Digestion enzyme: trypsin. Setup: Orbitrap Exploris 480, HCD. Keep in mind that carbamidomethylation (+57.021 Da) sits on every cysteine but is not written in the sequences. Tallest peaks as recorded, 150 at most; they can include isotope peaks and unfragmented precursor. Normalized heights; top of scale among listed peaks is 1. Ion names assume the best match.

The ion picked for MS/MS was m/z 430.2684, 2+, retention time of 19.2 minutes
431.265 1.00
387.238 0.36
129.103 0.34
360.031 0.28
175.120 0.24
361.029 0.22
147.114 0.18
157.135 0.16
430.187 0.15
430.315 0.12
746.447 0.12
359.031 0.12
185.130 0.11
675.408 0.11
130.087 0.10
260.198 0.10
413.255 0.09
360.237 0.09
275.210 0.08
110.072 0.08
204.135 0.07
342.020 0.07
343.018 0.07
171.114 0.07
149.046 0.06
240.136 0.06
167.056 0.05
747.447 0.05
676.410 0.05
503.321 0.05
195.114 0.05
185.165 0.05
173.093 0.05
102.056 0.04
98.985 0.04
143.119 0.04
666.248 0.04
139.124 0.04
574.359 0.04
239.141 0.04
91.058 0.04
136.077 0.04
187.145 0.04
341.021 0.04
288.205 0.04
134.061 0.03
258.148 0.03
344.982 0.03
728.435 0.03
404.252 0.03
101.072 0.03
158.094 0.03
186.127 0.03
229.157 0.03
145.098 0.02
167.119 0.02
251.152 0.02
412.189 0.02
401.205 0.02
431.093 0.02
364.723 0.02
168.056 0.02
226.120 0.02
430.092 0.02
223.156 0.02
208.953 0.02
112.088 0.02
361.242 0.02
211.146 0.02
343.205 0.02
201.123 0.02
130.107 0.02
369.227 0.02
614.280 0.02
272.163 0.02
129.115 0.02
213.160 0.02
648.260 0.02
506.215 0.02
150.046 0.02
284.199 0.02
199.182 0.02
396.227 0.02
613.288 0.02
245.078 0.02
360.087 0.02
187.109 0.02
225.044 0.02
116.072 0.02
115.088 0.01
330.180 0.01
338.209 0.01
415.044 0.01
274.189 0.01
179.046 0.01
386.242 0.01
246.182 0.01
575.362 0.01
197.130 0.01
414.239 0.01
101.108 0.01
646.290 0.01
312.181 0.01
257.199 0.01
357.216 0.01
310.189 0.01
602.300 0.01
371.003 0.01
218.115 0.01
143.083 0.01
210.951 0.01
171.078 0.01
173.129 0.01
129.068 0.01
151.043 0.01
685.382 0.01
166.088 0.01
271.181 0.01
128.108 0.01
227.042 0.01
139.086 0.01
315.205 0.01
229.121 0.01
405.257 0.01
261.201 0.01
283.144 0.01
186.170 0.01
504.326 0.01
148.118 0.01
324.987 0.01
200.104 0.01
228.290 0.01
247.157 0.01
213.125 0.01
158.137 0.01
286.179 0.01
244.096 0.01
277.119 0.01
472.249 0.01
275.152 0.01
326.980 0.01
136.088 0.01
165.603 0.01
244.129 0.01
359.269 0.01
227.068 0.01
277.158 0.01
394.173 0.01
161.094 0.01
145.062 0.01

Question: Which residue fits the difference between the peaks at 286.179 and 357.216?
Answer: The spacing comes out at 71.037. That corresponds to alanine (A), residue mass 71.037.

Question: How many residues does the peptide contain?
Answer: 8 residues long.

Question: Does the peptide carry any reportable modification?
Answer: No.

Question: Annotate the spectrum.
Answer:
147.114 y1 +K
275.210 y2 +K
404.252 y3 +E
503.321 y4 +V
574.359 y5 +A
675.408 y6 +T
338.209 y6^2+
746.447 y7 +A
185.130 b2 +IA
286.179 b3 +T
357.216 b4 +A
129.103 y1-18
130.087 y1-17
257.199 y2-18
386.242 y3-18
728.435 y7-18
364.723 y7-18^2+
167.119 b2-18
157.135 a2
226.120 ATA-18 internal
244.129 ATA internal
272.163 TAV internal
401.205 TAVE internal
101.108 immonium K
102.056 immonium E
130.107 y1-18 iso1
148.118 y1 iso1
158.137 a2 iso1
405.257 y3 iso1
504.326 y4 iso1
575.362 y5 iso1
676.410 y6 iso1
747.447 y7 iso1

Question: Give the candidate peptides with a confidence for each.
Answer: IATAVEKK [near certain]

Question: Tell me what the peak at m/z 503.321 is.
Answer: The m/z 503.321 peak is y4, meaning the last 4 residues (VEKK), charge 1+.

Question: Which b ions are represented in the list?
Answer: b2, b3 and b4.